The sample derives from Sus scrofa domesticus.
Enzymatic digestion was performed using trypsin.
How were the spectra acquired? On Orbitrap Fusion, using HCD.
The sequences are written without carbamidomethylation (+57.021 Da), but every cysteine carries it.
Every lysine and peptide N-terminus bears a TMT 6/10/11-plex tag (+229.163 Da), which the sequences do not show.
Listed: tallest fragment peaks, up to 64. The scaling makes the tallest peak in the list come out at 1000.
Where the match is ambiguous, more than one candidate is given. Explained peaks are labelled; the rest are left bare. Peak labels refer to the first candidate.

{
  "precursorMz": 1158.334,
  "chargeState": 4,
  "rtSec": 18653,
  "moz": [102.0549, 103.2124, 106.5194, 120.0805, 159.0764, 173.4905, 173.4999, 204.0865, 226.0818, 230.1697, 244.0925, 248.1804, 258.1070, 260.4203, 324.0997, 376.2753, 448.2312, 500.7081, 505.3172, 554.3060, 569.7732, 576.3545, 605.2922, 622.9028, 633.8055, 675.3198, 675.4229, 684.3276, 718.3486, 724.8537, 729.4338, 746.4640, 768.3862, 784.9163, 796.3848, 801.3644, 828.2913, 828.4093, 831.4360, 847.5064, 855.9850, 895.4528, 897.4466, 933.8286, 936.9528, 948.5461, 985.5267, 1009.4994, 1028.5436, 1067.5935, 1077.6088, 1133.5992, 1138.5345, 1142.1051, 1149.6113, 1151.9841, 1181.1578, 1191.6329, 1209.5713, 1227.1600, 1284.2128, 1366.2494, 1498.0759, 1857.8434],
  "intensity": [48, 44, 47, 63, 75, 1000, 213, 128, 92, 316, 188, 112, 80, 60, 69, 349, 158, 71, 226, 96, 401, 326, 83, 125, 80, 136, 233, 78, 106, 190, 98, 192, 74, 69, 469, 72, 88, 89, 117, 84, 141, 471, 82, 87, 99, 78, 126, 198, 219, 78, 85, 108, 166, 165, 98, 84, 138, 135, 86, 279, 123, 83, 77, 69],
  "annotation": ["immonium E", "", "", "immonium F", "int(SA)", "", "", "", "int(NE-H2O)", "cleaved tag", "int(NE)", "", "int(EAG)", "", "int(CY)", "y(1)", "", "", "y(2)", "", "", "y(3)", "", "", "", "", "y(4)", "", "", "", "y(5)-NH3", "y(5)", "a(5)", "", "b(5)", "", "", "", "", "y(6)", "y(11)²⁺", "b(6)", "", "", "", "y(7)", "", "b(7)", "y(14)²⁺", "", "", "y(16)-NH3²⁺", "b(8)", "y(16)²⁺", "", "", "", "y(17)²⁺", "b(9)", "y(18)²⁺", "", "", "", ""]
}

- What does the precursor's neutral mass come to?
  First m/z − 1.00728, then × 4: 4629.307 Da.

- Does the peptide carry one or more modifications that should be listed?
  Modifications to report: none.

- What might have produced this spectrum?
  FTCSAVNEAGTVSTSCYLAVQVSEEFEKETTAVAEK [0.99]

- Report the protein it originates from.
  Titin (A0A8D0P1X1), residues 968 to 1003; the same sequence is also encoded elsewhere (other genes: 31).

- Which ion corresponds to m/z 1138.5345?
  Ion b(8) is the peak at m/z 1138.5345: the first 8 residues (FTCSAVNE), charge 1+.

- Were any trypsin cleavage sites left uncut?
  1 left uncut: after K28.